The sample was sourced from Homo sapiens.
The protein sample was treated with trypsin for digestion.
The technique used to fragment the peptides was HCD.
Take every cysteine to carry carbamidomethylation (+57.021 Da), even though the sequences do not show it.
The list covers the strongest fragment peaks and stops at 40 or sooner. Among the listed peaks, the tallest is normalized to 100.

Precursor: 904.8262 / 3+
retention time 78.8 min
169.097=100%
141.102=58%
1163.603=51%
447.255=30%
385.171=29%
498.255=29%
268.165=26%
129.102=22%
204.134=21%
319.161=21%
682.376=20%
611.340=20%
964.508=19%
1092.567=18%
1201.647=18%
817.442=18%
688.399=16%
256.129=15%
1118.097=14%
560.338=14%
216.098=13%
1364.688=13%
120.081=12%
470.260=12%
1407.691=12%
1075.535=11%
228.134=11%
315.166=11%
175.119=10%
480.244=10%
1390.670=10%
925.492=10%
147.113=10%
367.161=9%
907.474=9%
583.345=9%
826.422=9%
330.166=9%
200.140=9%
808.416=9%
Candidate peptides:
1. APVPASELLASGVLSR(+0.98)AQFEQLKDGK (40%)
2. APVPASELLASGVLSRAQFEQLKDGK isolated at M+1 (25%)
3. APVPASELLASGVLSRAQ(+0.98)FEQLKDGK (25%)
Precursor neutral mass: 2711.457 Da
Explained peaks, taking the likeliest candidate: 120.081 is imm(F), 129.102 is y1-H2O, 141.102 is a2, 147.113 is y1, 169.097 is b2, 204.134 is y2, 216.098 is int(ASG), 256.129 is int(PAS), 268.165 is b3, 315.166 is int(ASGV), 319.161 is y3, 330.166 is int(SEL), 385.171 is int(PASE), 447.255 is y4, 498.255 is int(PASEL), 560.338 is y5, 611.340 is int(PASELL), 688.399 is y6, 817.442 is y7, 964.508 is y8, 1075.535 is y9-NH3, 1092.567 is y9, 1163.603 is y10